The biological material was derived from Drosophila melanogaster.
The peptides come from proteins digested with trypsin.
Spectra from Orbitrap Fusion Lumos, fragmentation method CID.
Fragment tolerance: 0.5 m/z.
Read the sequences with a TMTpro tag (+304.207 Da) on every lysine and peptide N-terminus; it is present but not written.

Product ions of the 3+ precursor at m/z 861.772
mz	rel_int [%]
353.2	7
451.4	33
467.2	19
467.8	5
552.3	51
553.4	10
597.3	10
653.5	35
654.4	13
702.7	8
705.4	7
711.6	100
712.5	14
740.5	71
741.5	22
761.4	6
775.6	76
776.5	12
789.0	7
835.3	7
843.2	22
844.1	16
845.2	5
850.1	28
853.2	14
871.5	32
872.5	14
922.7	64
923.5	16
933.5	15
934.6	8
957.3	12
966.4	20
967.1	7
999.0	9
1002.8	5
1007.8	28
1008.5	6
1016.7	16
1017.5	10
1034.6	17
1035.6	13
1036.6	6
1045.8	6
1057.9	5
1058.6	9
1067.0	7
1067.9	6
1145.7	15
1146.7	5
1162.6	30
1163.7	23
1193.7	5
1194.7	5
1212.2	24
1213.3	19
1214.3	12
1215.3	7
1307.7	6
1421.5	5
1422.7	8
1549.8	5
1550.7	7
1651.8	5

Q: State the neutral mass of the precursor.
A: Neutral mass = 3 × (m/z − 1.00728) = 2582.294 Da.

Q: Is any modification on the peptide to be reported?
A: Negative.

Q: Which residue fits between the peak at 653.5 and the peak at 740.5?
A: The observed gap, 87.0, agrees with the residue mass of serine (S), 87.0.

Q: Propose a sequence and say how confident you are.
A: REDLDMELDQYMSTTK, 99%

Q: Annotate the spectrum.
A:
mz,ion
353.2,b3 2+
451.4,y1
467.2,b5 2+
552.3,y2
553.4,y2 iso1
597.3,b7 2+
653.5,y3
654.4,y3 iso1
705.4,b3
711.6,b9 2+
740.5,y4
741.5,y4 iso1
775.6,b10 2+
871.5,y5
872.5,y5 iso1
922.7,b12 2+
933.5,b5
934.6,b5 iso1
966.4,b13 2+
1016.7,b14 2+
1017.5,y6-NH3
1034.6,y6
1035.6,y6 iso1
1067.0,b15 2+
1145.7,y7-NH3
1146.7,y7-NH3 iso1
1162.6,y7
1163.7,y7 iso1
1193.7,b7
1549.8,b10

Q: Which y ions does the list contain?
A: y1, y2, y3, y4, y5, y6 and y7.

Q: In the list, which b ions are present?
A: b3, b5, b7, b9, b10, b12, b13, b14 and b15.

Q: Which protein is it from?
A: RE74585p (Dmel\CG9775, Q9VN39), residues 398 to 413.